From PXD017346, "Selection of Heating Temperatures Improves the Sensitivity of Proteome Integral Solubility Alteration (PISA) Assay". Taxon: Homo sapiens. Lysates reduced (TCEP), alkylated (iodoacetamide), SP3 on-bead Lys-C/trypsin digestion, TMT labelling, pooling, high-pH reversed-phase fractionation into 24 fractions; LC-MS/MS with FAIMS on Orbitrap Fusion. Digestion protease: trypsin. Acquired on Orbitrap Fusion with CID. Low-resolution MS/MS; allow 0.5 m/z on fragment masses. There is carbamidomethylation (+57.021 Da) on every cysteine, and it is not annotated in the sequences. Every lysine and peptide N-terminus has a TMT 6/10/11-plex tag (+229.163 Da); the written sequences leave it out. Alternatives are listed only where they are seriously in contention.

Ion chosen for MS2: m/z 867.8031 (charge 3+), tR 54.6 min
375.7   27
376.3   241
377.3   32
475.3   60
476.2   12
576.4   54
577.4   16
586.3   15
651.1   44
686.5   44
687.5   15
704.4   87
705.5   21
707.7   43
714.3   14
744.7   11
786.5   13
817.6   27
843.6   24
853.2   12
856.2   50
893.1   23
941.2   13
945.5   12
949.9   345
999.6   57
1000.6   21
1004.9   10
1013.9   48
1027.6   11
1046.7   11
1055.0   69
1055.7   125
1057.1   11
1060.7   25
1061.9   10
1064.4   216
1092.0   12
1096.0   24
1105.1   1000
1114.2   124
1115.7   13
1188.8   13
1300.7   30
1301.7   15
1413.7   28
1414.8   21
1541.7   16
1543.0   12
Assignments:
y(1) +K: 376.3
y(2) +V: 475.3
y(3) +T: 576.4
y(4) +Q: 704.4
y(5) +I: 817.6
y(7) +DQ: 1060.7
b(6): 843.6
b(8) +GV: 999.6
b(10) +DW: 1300.7
b(10)++: 651.1
b(11) +L: 1413.7
b(11)++: 707.7
b(14)++ +QDQ: 893.1
b(15)++ +I: 949.9
b(17)++ +QT: 1064.4
b(17)-H2O++: 1055.0
y(1) iso1: 377.3
y(2) iso1: 476.2
y(3) iso1: 577.4
y(4) iso1: 705.5
b(8) iso1: 1000.6
b(11) iso1: 1414.8
Candidates:
1) GEGLQEGVDWLQDQIQTVK | 99%
Mods: only the fixed ones
Calculated mass: 2600.3852 Da
Bonds covered: 10 of 18
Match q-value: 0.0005
Organism: Homo sapiens
Precursor neutral mass: 2600.387 Da